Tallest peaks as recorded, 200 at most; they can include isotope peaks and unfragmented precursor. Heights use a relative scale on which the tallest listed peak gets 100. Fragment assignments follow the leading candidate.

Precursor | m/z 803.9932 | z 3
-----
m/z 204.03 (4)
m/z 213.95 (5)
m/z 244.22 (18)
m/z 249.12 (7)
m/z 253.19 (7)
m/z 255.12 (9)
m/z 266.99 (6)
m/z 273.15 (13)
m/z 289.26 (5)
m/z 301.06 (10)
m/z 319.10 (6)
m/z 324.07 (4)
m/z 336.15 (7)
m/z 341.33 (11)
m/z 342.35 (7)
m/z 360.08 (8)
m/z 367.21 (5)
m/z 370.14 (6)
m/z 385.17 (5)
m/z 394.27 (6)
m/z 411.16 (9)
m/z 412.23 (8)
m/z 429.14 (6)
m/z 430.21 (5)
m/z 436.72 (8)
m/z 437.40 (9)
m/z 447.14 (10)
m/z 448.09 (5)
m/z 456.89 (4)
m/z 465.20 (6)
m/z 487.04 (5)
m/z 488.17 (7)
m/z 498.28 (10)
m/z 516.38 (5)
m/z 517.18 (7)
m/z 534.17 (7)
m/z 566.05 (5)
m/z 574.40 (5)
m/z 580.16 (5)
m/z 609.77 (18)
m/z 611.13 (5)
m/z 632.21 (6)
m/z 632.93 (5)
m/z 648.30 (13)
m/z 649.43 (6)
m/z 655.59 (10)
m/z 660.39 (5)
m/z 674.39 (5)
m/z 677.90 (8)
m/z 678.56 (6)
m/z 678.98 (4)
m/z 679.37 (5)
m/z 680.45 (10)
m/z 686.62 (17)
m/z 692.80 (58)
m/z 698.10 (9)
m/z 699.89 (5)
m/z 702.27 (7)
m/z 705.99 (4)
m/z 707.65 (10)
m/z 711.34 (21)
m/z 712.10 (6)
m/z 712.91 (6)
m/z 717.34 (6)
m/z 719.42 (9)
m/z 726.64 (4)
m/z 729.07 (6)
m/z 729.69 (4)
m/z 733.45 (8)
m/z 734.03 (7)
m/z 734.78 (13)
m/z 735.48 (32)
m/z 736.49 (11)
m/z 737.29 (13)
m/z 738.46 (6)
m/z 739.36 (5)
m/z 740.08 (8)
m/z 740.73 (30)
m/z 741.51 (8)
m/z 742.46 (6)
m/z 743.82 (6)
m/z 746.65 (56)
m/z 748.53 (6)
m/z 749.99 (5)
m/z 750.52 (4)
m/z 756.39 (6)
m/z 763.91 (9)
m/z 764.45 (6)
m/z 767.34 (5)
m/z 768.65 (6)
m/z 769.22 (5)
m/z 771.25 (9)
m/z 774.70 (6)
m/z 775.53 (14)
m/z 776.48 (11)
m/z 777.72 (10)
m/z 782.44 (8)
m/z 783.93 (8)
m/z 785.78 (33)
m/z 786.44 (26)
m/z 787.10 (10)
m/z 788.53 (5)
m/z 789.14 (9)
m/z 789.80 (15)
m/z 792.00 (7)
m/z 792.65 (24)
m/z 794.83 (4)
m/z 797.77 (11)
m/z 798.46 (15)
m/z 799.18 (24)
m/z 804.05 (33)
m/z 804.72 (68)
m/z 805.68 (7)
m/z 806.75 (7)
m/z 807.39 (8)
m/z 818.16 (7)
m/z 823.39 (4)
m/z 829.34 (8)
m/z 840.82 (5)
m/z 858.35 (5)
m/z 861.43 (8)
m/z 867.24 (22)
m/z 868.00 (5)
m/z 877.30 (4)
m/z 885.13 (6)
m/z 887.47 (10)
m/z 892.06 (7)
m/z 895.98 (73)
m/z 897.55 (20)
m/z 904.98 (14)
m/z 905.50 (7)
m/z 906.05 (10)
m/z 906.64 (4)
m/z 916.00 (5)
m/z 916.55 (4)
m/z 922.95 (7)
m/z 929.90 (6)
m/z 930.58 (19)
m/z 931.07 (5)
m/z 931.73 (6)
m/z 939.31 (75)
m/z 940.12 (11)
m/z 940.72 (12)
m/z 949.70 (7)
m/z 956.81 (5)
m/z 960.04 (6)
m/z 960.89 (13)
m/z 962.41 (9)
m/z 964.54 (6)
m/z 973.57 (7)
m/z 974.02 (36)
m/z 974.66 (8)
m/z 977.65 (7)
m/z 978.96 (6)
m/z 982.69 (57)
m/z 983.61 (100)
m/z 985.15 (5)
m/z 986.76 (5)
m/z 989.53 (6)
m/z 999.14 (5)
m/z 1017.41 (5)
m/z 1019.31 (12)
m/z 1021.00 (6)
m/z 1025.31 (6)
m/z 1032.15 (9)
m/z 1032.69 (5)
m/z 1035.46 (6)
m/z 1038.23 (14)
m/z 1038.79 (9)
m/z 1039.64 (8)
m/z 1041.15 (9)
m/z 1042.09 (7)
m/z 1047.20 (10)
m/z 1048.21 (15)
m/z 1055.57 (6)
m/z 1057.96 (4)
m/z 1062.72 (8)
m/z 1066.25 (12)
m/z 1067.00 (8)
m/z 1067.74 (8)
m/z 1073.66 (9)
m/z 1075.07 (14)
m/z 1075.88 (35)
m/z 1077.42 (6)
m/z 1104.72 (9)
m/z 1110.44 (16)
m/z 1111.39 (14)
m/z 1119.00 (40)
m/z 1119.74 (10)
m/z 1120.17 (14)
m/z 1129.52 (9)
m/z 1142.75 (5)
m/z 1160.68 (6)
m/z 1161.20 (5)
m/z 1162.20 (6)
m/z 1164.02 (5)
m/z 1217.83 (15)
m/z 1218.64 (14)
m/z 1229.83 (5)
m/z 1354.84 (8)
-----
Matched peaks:
mz,ion
341.33,y3 +GQH
648.30,y6 +SGY
735.48,y7 +S
785.78,y16²⁺
867.24,y17²⁺ +Y
939.31,y19²⁺ +SG
982.69,y20²⁺ +S
1075.07,y22²⁺ +GQ
319.10,b4
447.14,b5 +Q
534.17,b6 +S
301.06,b4-H2O
698.10,b15²⁺ or y21³⁺
649.43,y6+i
736.49,y7+i
Match: SSSGQSSGYSQHGSGSGHSSGYGQH
Reliability: 0.99
Other candidates: none close
PTMs: none
Calculated mass: 2408.9602 Da
Precursor error: -1.0 ppm
Explained intensity: 14%
Bond coverage: 9 of 24
Neutral mass: 2408.958 Da

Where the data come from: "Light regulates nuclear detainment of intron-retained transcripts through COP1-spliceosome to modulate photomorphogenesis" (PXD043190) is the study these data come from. The sample under study is from Arabidopsis thaliana. Experimental condition: genotype: DCS4 overexpression (Flag tag); treatment: immunoprecipitation bait DCS4 (Flag tag). Peptides were produced with trypsin as the protease. Spectra were acquired by HCD fragmentation; the instrument was Orbitrap Fusion. Fragment masses are of low resolution, good to about 0.5 m/z.